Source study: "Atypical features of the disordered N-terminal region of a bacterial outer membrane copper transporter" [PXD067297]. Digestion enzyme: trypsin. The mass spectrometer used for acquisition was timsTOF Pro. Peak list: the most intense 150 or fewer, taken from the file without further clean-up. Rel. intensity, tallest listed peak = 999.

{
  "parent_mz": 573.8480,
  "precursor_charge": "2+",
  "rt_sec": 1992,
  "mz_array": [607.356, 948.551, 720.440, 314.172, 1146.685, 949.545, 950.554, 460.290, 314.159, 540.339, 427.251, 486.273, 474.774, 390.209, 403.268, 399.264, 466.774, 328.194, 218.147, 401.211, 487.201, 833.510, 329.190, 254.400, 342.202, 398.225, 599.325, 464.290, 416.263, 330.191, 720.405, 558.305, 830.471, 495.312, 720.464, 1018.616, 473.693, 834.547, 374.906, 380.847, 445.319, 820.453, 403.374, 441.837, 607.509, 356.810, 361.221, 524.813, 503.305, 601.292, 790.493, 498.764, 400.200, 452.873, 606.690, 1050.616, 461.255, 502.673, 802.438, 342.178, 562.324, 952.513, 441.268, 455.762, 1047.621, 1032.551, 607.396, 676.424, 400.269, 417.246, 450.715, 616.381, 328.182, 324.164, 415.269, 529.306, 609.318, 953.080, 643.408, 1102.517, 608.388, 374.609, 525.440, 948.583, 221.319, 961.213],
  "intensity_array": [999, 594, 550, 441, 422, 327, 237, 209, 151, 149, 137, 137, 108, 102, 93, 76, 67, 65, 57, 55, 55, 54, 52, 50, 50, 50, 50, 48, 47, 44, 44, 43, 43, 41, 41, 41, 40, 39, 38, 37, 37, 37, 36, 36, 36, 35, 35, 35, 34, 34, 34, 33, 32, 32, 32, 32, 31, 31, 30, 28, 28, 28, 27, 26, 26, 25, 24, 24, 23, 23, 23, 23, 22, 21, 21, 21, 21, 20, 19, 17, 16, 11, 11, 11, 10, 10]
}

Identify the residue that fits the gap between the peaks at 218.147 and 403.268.
The distance between the peaks is 185.121, which fits the residue mass of lysine (K) with carbamidomethylation, 185.116.

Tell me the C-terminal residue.
It is lysine (K).

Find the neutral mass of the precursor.
Result 1145.681 Da; calc: (m/z − 1.00728) × 2.

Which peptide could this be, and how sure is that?
VVDLIFGK(+57.02)AK [high]

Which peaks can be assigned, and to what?
218.147	y2
403.268	y3
460.290	y4
607.356	y5
720.440	y6
833.510	y7
948.551	y8
474.774	y8^2+
1047.621	y9
314.172	b3
427.251	b4
540.339	b5
1146.685	prec
342.202	internal DLI
441.268	internal VDLI

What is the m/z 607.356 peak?
m/z 607.356 is labelled y5, which refers to the last 5 residues (FGKAK), charge 1+.

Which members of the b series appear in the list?
b3, b4 and b5.

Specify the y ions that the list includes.
y2, y3, y4, y5, y6, y7, y8 and y9.

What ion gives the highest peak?
The peak at m/z 607.356 belongs to y5, i.e. the last 5 residues (FGKAK), charge 1+.